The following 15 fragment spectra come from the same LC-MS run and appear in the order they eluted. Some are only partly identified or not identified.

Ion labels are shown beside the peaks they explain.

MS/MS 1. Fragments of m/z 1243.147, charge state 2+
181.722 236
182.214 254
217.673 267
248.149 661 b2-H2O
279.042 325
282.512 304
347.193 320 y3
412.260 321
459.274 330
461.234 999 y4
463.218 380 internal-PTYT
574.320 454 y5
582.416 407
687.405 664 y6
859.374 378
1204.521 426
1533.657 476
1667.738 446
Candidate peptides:
1. HKPTYTPHVDTGDHVIIINAEK (low, 60%)
2. something unlisted (low, 40%)

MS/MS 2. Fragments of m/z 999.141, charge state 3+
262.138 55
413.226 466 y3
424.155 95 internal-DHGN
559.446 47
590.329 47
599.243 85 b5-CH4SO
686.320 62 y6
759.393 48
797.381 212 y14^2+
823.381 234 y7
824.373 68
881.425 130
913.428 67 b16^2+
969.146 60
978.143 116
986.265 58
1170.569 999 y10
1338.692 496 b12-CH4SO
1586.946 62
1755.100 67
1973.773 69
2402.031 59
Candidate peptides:
1. M[Oxidation]REDDLLIITADHGNDPIHHGTDHTR (low, 60%)
2. something unlisted (low, 40%)

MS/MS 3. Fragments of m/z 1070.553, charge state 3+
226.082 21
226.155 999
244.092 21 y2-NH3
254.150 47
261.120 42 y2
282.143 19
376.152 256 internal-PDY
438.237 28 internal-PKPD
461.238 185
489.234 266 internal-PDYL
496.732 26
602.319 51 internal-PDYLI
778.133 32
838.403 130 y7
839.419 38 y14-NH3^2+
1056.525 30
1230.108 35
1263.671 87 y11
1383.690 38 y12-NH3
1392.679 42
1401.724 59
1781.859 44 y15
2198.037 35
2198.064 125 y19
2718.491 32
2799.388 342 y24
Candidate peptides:
1. GKPKPDYLISTEVSMYHVRAVKQGTYNQ (low, 60%)
2. something unlisted (low, 40%)

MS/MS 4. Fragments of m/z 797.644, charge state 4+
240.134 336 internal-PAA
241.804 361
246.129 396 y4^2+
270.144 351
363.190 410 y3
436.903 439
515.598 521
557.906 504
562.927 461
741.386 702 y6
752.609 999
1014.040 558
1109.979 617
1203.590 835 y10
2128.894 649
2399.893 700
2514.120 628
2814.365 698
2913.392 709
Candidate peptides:
1. IC[Carbamidomethyl]SMLRQGEEQGLKPAADLDFSHIQSEK (low, 60%)
2. something unlisted (low, 40%)

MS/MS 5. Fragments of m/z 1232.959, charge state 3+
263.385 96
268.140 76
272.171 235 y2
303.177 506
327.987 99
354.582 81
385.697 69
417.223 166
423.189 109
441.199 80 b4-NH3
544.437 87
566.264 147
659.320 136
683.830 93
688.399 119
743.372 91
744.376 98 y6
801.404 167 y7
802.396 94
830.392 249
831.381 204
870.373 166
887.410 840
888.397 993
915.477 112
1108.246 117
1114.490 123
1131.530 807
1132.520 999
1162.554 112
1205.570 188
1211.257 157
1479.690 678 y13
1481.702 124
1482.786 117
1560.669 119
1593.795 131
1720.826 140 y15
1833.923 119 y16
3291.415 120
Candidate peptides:
1. QLESMQGPSVTVNHQKVIQLSSNNYLGFTSHPR (low, 60%)
2. something unlisted (low, 40%)

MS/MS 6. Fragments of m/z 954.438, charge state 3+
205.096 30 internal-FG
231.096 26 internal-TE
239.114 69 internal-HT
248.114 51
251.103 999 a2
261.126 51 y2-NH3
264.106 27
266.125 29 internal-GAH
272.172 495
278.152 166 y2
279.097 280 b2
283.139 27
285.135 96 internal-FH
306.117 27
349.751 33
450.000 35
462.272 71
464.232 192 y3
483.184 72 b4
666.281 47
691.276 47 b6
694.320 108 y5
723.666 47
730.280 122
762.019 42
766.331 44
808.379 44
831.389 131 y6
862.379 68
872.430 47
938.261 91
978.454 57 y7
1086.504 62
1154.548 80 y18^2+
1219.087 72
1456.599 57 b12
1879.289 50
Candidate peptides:
1. DYFGAHTYERTDKEGIFHTEWMK (fairly high, 90%)

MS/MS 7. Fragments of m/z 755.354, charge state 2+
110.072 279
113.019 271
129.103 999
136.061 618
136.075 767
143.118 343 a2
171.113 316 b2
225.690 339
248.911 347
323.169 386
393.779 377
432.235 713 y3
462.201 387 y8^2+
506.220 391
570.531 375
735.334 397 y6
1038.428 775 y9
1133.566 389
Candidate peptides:
1. AVTSIDGMTSDWAR (fairly high, 90%)

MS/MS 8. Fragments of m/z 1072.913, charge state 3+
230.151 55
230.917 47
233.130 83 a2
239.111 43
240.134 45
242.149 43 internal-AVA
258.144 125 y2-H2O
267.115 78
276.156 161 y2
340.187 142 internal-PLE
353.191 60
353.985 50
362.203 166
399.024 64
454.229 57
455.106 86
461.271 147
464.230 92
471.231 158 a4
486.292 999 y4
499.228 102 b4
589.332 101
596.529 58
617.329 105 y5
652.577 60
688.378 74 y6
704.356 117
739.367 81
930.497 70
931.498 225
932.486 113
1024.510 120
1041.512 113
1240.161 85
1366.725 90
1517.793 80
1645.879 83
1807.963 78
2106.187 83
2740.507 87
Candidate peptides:
1. YPTHQIITELHRLAAGNVSEKAVAMPLEK (low, 60%)
2. something unlisted (low, 40%)

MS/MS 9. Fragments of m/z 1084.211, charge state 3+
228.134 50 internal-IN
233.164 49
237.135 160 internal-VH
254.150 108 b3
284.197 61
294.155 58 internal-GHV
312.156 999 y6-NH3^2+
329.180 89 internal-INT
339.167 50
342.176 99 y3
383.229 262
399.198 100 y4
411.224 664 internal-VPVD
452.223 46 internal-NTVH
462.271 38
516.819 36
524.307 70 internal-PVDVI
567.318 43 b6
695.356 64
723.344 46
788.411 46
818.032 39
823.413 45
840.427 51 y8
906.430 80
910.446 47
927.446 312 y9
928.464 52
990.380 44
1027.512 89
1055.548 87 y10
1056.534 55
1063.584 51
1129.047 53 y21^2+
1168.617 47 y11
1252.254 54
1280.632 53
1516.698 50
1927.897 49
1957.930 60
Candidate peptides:
1. GVPVDVINTVHYGTC[Carbamidomethyl]NGAEVLKSAEQLGHVS (fairly high, 90%)

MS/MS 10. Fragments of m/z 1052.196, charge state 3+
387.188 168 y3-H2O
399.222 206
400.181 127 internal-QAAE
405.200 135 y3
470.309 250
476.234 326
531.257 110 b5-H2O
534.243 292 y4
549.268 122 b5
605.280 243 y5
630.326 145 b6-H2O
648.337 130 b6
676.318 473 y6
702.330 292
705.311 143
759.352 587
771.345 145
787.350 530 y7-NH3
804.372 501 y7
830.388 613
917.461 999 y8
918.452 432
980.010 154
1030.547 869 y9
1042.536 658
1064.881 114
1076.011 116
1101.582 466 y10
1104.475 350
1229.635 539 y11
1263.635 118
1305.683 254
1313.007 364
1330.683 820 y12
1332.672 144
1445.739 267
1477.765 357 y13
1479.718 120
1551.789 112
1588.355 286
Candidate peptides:
1. EKGYAVGQFNLNNLEFTQAILQAAEEEK (fairly high, 90%)

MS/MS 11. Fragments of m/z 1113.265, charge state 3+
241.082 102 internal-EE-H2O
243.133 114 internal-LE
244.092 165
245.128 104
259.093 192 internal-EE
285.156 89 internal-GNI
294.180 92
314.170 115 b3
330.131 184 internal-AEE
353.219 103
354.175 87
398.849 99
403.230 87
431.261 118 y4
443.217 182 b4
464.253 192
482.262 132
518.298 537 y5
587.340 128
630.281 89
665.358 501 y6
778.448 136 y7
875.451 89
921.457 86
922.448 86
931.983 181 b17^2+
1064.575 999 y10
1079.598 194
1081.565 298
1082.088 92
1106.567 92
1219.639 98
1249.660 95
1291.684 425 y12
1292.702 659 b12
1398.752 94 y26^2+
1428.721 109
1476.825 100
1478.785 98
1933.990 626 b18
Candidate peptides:
1. LAEEVTSLVHGREALEQAINISQALFSGNIK (fairly high, 90%)

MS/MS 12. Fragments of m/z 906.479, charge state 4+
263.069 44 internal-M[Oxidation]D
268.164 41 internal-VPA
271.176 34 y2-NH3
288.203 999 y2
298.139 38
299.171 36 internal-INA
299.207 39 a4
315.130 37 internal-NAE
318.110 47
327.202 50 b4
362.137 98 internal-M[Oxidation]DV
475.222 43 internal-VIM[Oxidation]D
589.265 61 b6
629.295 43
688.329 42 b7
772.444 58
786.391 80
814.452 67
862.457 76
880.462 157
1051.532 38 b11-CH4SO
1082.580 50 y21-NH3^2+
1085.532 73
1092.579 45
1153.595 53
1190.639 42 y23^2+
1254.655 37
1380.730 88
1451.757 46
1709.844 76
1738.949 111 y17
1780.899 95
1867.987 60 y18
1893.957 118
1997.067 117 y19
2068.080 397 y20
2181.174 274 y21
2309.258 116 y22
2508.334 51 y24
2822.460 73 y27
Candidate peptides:
1. GGVIM[Oxidation]DVINAEQAKIAEEAGAVAVMALERVPADIR (fairly high, 90%)

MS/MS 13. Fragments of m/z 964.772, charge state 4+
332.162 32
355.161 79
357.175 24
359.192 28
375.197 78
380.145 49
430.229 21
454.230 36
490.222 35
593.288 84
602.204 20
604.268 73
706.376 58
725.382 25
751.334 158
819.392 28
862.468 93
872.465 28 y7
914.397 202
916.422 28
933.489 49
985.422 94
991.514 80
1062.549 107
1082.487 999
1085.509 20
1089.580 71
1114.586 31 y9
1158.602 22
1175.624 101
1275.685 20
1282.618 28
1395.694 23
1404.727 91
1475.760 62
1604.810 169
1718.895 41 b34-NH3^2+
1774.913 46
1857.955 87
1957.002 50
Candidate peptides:
1. AAVFGC[Carbamidomethyl]GPIGLLVIEALKAAGATDIYAVELSPERQQK (low, 60%)
2. something unlisted (low, 40%)

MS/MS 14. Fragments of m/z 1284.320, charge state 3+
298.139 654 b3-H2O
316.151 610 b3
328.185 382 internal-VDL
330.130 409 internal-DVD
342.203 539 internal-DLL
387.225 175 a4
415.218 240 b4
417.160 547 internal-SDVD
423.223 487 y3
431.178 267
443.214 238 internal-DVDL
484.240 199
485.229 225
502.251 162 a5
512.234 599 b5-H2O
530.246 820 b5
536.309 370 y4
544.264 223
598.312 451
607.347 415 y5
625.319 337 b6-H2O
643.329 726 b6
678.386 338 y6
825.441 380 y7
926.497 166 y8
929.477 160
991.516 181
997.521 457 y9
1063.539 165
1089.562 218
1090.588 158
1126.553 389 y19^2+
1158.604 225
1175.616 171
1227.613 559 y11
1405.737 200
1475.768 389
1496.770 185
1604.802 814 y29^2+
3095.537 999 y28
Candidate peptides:
1. LSDVDLLSSAETAALLEERHMTQITEATFAALFEK (fairly high, 90%)

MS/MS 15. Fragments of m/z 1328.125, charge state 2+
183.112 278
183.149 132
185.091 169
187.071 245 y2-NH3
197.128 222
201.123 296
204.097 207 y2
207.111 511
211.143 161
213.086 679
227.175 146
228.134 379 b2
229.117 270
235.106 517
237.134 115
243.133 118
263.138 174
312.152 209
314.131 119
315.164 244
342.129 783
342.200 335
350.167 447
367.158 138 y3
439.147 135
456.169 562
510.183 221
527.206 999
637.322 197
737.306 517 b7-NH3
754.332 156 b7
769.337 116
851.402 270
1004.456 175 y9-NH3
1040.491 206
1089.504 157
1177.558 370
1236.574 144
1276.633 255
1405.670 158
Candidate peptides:
1. LNPDENAIETAVHVMTGYFSVYAN (low, 60%)
2. something unlisted (low, 40%)

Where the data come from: The proteins were cleaved with trypsin.